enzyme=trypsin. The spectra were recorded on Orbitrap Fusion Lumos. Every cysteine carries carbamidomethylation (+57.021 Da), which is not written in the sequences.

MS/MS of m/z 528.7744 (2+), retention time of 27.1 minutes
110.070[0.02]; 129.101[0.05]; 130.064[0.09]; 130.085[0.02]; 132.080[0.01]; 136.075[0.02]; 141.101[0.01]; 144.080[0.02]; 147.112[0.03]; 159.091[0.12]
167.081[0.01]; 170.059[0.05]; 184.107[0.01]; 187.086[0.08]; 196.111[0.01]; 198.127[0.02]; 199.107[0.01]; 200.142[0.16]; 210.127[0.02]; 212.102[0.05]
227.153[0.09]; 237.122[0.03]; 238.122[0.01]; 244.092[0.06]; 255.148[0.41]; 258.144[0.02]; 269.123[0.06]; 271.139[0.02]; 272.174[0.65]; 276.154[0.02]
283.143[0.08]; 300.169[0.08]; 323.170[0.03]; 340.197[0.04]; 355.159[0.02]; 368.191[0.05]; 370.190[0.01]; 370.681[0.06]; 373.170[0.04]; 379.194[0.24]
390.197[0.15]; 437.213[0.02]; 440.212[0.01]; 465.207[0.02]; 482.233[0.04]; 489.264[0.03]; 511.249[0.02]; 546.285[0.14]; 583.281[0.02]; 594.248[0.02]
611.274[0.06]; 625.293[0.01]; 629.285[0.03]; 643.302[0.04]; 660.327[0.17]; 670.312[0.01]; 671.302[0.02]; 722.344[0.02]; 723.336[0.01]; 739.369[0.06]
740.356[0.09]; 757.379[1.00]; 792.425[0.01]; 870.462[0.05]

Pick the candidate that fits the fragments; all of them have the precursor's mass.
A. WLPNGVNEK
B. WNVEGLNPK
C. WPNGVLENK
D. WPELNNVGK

Chosen: A (WLPNGVNEK). How many b and y ions match? 10 for A, 2 for B, 3 for C and 2 for D.

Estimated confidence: 0.99
Fragment ions: 757.379 (y7), 272.174 (a2), 379.194 (y7(2+)), 660.327 (y6), 390.197 (y3), 546.285 (y5), 159.091 (imm(W)), 740.356 (y7-NH3), 300.169 (b2), 370.681 (y7-NH3(2+)), 611.274 (int PNGVNE), 244.092 (int NE), 269.123 (int PNG), 739.369 (y7-H2O), 368.191 (int PNGV), 129.101 (y1-H2O), 870.462 (y8), 212.102 (int PN), 482.233 (int PNGVN), 373.170 (y3-NH3), 643.302 (y6-NH3), 147.112 (y1), 489.264 (y4), 271.139 (int NGV), 276.154 (y2), 258.144 (y2-H2O), 130.085 (y1-NH3), 370.190 (y7-H2O(2+)), 184.107 (int PN-CO)